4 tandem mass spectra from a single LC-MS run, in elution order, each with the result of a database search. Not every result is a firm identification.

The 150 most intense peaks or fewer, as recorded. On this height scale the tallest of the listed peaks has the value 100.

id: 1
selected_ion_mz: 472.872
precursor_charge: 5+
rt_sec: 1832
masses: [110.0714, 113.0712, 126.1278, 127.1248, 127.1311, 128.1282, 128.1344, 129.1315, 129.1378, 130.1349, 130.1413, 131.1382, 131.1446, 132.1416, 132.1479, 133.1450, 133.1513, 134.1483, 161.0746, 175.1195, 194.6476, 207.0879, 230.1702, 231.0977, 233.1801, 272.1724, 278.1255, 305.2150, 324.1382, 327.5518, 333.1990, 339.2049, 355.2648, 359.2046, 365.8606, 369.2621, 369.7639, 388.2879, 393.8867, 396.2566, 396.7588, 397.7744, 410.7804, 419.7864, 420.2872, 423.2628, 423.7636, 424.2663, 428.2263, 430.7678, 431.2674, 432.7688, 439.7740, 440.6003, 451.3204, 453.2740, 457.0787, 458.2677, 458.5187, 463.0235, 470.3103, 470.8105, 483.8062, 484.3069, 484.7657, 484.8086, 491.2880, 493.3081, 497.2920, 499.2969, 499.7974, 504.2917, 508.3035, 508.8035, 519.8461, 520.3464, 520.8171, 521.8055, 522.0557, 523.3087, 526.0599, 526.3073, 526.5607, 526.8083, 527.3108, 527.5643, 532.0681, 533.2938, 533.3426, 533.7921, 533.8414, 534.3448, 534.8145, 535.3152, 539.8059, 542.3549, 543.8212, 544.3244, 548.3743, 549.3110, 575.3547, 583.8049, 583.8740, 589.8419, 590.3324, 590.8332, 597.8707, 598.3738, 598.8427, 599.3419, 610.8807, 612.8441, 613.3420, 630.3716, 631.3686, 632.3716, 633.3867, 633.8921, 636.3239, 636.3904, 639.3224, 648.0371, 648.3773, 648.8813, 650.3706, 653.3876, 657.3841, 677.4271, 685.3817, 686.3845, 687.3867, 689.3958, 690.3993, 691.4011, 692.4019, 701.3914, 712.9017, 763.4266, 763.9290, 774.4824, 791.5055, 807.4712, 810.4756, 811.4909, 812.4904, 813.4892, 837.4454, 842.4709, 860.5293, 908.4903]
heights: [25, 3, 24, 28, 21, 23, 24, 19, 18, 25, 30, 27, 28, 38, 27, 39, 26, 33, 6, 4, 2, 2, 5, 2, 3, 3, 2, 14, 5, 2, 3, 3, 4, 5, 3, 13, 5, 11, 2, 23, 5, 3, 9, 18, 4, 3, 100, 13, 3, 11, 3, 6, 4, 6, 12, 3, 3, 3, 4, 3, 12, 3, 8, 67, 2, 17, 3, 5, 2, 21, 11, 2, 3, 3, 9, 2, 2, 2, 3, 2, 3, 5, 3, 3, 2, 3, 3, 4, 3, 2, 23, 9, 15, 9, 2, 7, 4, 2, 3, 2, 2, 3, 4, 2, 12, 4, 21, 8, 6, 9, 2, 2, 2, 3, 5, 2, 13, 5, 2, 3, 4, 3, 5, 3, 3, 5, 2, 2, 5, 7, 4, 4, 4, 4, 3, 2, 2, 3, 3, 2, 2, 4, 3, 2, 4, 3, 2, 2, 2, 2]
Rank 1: (+304.21)-K(+304.21)TEVQAHS(+79.97)PSRK(+304.21)
Est. probability: 0.99
Assignments:
110.0714 → imm H
126.1278 → reporter ion
127.1248 → reporter ion
127.1311 → reporter ion
128.1282 → reporter ion
128.1344 → reporter ion
129.1315 → reporter ion
129.1378 → reporter ion
130.1349 → reporter ion
130.1413 → reporter ion
131.1382 → reporter ion
131.1446 → reporter ion
132.1416 → reporter ion
132.1479 → reporter ion
133.1450 → reporter ion
133.1513 → reporter ion
134.1483 → reporter ion
231.0977 → internal-TE
305.2150 → cleaved tag
365.8606 → y6^3+
369.2621 → b1^2+
369.7639 → b1^2+ iso1
396.2566 → y4^2+
396.7588 → y4^2+ iso1
410.7804 → b2-H2O^2+
419.7864 → b2^2+
420.2872 → b2^2+ iso1
430.7678 → y5-H3PO4^2+
431.2674 → y5-H3PO4^2+ iso1
451.3204 → y1
453.2740 → p-H3PO4^5+
484.3069 → b3^2+
484.8086 → b3^2+ iso1
499.2969 → y6-H3PO4^2+
499.7974 → y6-H3PO4^2+ iso1
533.8414 → b4^2+
534.3448 → b4^2+ iso1
534.8145 → y7-H3PO4^2+
535.3152 → y7-H3PO4^2+ iso1
583.8049 → y7^2+
590.8332 → p^4+
597.8707 → b5^2+
598.3738 → b5^2+ iso1
598.8427 → y8-H3PO4^2+
599.3419 → y8-H3PO4^2+ iso1
633.3867 → b6^2+
633.8921 → b6^2+ iso1
639.3224 → y8-NH3^2+
648.3773 → y9-H3PO4^2+
648.8813 → y9-H3PO4^2+ iso1
677.4271 → y3-NH3
712.9017 → y10-H3PO4^2+
763.4266 → y11-H3PO4^2+
763.9290 → y11-H3PO4^2+ iso1
774.4824 → y4-NH3
791.5055 → y4
860.5293 → y5-H3PO4

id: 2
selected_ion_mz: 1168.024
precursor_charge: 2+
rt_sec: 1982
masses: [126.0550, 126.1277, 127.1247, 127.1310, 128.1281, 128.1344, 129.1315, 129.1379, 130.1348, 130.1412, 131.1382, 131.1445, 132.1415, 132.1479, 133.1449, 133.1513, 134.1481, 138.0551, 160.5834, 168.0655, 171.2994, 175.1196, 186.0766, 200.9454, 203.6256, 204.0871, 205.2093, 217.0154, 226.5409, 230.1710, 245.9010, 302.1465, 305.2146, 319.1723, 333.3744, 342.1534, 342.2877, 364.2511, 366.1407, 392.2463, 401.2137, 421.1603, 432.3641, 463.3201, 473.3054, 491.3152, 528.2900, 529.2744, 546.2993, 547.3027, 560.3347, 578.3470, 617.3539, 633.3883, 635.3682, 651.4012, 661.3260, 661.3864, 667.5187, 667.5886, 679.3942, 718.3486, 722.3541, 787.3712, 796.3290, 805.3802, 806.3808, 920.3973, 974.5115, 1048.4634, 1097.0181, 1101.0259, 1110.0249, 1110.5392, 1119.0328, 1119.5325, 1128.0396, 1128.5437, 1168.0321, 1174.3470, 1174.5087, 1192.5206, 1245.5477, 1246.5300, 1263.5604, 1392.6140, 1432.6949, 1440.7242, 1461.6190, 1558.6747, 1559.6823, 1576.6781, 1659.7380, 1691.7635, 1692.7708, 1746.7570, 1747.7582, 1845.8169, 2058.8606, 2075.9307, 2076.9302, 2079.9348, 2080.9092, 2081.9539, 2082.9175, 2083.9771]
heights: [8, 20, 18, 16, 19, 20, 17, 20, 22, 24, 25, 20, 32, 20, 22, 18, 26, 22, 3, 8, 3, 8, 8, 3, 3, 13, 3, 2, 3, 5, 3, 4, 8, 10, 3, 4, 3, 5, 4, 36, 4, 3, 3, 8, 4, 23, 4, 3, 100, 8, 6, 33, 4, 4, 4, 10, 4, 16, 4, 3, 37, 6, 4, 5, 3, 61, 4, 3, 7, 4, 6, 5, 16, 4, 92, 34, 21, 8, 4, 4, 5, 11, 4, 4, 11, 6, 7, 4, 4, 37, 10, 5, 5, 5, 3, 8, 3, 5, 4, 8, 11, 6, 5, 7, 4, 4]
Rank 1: (+304.21)-SVSTPS(+79.97)EAGSQDSGDGAVGSR
Est. probability: 0.98
Assignments:
126.1277 → reporter ion
127.1247 → reporter ion
127.1310 → reporter ion
128.1281 → reporter ion
128.1344 → reporter ion
129.1315 → reporter ion
129.1379 → reporter ion
130.1348 → reporter ion
130.1412 → reporter ion
131.1382 → reporter ion
131.1445 → reporter ion
132.1415 → reporter ion
132.1479 → reporter ion
133.1449 → reporter ion
133.1513 → reporter ion
134.1481 → reporter ion
175.1196 → y1
302.1465 → y3-NH3
305.2146 → cleaved tag
319.1723 → y3
364.2511 → a1
392.2463 → b1
401.2137 → y4-NH3
463.3201 → a2
473.3054 → b2-H2O
491.3152 → b2
528.2900 → y6-H2O
529.2744 → y6-NH3
546.2993 → y6
547.3027 → y6 iso1
560.3347 → b3-H2O
578.3470 → b3
651.4012 → a4
661.3260 → y7
661.3864 → b4-H2O
679.3942 → b4
718.3486 → y8
787.3712 → y9-H2O
805.3802 → y9
806.3808 → y9 iso1
974.5115 → b7-H3PO4
1048.4634 → y11
1119.0328 → p-H3PO4^2+
1119.5325 → p-H3PO4^2+ iso1
1174.5087 → y13-H2O
1192.5206 → y13
1245.5477 → y14-H2O
1246.5300 → y14-NH3
1263.5604 → y14
1432.6949 → b12-H3PO4
1461.6190 → y16-H3PO4
1558.6747 → y17-H3PO4
1559.6823 → y17-H3PO4 iso1
1691.7635 → b15-H3PO4
1692.7708 → b15-H3PO4 iso1
1746.7570 → y19-H3PO4
1747.7582 → y19-H3PO4 iso1
1845.8169 → y20-H3PO4

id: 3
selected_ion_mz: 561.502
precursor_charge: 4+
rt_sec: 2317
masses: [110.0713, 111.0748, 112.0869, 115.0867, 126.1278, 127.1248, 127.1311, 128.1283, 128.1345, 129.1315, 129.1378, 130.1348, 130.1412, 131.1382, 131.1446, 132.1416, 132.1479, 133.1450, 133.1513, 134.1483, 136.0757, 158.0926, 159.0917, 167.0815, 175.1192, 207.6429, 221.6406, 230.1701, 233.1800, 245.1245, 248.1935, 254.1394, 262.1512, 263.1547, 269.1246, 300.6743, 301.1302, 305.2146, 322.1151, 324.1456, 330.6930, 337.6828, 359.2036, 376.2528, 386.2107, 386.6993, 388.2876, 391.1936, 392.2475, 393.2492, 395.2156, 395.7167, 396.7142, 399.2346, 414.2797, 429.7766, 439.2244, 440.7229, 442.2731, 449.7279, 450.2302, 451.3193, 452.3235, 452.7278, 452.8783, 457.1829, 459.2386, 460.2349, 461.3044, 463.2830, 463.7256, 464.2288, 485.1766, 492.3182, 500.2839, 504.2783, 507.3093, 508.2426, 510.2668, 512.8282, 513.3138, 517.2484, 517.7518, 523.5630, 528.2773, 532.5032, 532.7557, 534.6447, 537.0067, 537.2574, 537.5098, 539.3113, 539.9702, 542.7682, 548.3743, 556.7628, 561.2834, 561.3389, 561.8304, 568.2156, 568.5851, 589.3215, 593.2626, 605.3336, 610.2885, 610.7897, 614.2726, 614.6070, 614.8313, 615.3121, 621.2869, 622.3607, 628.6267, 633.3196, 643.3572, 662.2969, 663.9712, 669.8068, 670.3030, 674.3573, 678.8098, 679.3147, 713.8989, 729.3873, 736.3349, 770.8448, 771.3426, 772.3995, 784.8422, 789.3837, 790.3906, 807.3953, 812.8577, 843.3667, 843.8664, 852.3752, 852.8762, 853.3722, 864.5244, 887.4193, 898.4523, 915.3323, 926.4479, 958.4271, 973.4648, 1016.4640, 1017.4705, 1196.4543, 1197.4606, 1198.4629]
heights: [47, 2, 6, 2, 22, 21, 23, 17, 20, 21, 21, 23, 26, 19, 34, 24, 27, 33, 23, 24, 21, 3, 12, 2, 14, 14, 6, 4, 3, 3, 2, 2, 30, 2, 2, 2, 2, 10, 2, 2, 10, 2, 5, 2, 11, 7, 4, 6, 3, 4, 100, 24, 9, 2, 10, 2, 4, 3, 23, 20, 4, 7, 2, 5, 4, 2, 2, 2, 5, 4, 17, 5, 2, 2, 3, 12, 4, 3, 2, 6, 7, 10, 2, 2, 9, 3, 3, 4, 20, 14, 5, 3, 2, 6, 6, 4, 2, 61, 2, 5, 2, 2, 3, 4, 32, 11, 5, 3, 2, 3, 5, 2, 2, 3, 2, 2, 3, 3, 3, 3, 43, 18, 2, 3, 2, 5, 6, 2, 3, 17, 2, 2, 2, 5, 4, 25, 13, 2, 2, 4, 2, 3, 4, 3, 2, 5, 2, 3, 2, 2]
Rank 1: (+304.21)-HYS(+79.97)DHWEDERLESR
Est. probability: 0.99
Assignments:
110.0713 → imm H
111.0748 → imm H iso1
112.0869 → imm R-NH3
126.1278 → reporter ion
127.1248 → reporter ion
127.1311 → reporter ion
128.1283 → reporter ion
128.1345 → reporter ion
129.1315 → reporter ion
129.1378 → reporter ion
130.1348 → reporter ion
130.1412 → reporter ion
131.1382 → reporter ion
131.1446 → reporter ion
132.1416 → reporter ion
132.1479 → reporter ion
133.1450 → reporter ion
133.1513 → reporter ion
134.1483 → reporter ion
136.0757 → imm Y
158.0926 → y1-NH3
159.0917 → imm W
175.1192 → y1
221.6406 → b1^2+
245.1245 → y2-NH3
262.1512 → y2
263.1547 → y2 iso1
305.2146 → cleaved tag
324.1456 → internal-HW
330.6930 → y5^2+
337.6828 → b3-H3PO4^2+
386.2107 → y6-H2O^2+
386.6993 → y6-NH3^2+
391.1936 → y3
395.2156 → y6^2+
395.7167 → y6^2+ iso1
399.2346 → internal-ERL
414.2797 → a1
442.2731 → b1
452.7278 → y7^2+
452.8783 → y10^3+
463.7256 → b5-H3PO4^2+
464.2288 → b5-H3PO4^2+ iso1
504.2783 → y4
508.2426 → y8-H2O^2+
517.2484 → y8^2+
517.7518 → y8^2+ iso1
528.2773 → internal-ERLE
537.0067 → p-H3PO4^4+
537.2574 → p-H3PO4^4+ iso1
537.5098 → p-H3PO4^4+ iso2
556.7628 → b6-H3PO4^2+
568.2156 → internal-DHWE
605.3336 → b2
610.2885 → y9^2+
610.7897 → y9^2+ iso1
621.2869 → b7-H3PO4^2+
643.3572 → y5-NH3
669.8068 → y10-H2O^2+
670.3030 → y10-NH3^2+
674.3573 → b3-H3PO4
736.3349 → y11^2+
770.8448 → y12-H3PO4^2+
771.3426 → y12-H3PO4^2+ iso1
772.3995 → y6-NH3
789.3837 → b4-H3PO4
790.3906 → b4-H3PO4 iso1
852.3752 → y13-H3PO4^2+
852.8762 → y13-H3PO4^2+ iso1
853.3722 → y13-H3PO4^2+ iso2
887.4193 → y7-NH3
926.4479 → b5-H3PO4
1016.4640 → y8-NH3
1017.4705 → y8-NH3 iso1

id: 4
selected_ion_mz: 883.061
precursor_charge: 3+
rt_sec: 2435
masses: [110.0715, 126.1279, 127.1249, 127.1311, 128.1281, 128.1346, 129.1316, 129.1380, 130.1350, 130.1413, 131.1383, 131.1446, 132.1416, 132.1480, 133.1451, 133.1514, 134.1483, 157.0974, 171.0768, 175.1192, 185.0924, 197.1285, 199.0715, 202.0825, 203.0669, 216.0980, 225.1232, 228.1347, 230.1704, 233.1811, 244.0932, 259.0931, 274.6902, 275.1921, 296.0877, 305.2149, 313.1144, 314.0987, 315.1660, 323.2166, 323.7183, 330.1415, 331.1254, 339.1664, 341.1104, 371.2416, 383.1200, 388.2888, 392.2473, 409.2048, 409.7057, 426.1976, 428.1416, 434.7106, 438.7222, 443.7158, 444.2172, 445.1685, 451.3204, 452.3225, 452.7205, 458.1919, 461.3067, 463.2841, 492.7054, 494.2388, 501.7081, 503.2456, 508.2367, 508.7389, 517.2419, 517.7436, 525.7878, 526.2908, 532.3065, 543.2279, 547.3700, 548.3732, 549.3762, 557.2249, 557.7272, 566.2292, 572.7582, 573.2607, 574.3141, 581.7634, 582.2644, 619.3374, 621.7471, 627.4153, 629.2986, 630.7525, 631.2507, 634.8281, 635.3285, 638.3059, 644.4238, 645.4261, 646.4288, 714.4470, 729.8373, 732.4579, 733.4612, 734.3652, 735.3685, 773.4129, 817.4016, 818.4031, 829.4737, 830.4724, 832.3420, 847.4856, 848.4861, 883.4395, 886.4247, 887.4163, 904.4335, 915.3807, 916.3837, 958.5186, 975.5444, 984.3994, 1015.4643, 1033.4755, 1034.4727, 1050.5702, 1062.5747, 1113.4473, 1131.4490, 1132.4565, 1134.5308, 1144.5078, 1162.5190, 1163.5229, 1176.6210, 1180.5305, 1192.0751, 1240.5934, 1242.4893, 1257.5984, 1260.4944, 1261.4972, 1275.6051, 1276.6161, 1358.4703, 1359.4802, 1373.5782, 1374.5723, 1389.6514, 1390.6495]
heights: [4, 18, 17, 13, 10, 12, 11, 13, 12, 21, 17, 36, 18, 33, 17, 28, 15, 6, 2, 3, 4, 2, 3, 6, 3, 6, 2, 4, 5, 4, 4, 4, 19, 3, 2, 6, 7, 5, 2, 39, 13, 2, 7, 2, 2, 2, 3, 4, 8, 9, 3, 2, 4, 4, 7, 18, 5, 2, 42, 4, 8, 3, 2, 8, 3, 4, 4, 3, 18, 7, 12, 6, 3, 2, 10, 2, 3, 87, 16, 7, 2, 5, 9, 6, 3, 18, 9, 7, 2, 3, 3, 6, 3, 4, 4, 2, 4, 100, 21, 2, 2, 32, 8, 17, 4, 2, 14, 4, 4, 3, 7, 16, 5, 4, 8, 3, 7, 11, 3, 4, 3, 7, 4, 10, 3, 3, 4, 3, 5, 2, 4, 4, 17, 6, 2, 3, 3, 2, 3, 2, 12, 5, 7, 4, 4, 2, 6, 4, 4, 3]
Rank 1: (+304.21)-SAS(+79.97)SDT(+79.97)SEELNSQDSPPK(+304.21)
Est. probability: 0.65
Close rivals: (+304.21)-SASS(+79.97)DT(+79.97)SEELNSQDSPPK(+304.21) 0.20; (+304.21)-SAS(+79.97)SDTS(+79.97)EELNSQDSPPK(+304.21) 0.10
The peaks do not settle the modification site.
Assignments, taking the likeliest candidate:
126.1279 → reporter ion
127.1249 → reporter ion
127.1311 → reporter ion
128.1281 → reporter ion
128.1346 → reporter ion
129.1316 → reporter ion
129.1380 → reporter ion
130.1350 → reporter ion
130.1413 → reporter ion
131.1383 → reporter ion
131.1446 → reporter ion
132.1416 → reporter ion
132.1480 → reporter ion
133.1451 → reporter ion
133.1514 → reporter ion
134.1483 → reporter ion
157.0974 → internal-SP-CO
185.0924 → internal-SP
202.0825 → internal-NS
203.0669 → internal-SD
216.0980 → internal-SQ
228.1347 → internal-LN
244.0932 → internal-QD
259.0931 → internal-EE
274.6902 → y2^2+
275.1921 → y2^2+ iso1
305.2149 → cleaved tag
313.1144 → internal-SQD-H2O
315.1660 → internal-LNS
323.2166 → y3^2+
323.7183 → y3^2+ iso1
330.1415 → internal-NSQ
331.1254 → internal-SQD
392.2473 → b1
445.1685 → internal-NSQD
451.3204 → y1
452.3225 → y1 iso1
463.2841 → b2
532.3065 → b3-H3PO4
548.3732 → y2
549.3762 → y2 iso1
619.3374 → b4-H3PO4
627.4153 → y3-H2O
645.4261 → y3
646.4288 → y3 iso1
714.4470 → y4-H2O
732.4579 → y4
733.4612 → y4 iso1
734.3652 → b5-H3PO4
735.3685 → b5-H3PO4 iso1
829.4737 → y5-H2O
830.4724 → y5-H2O iso1
832.3420 → b5
847.4856 → y5
848.4861 → y5 iso1
915.3807 → b6-H3PO4
916.3837 → b6-H3PO4 iso1
958.5186 → y6-NH3
975.5444 → y6
1062.5747 → y7
1131.4490 → b8-H3PO4
1132.4565 → b8-H3PO4 iso1
1176.6210 → y8
1260.4944 → b9-H3PO4
1261.4972 → b9-H3PO4 iso1
1358.4703 → b9
1359.4802 → b9 iso1
1373.5782 → b10-H3PO4
1374.5723 → b10-H3PO4 iso1

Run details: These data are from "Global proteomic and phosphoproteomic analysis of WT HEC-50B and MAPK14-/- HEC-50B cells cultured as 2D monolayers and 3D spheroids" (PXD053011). The sample derives from Homo sapiens. Conditions of this sample: strain: HEC-50B; material: cells; time: 12 days culture; extract: phosphopeptides (Fe-NTA enrichment); mixed conditions: wild type and MAPK14 knockout, 2D monolayer and 3D spheroid; fraction: 3. enzyme=trypsin. Which instrument and fragmentation? Orbitrap Exploris 480 and HCD.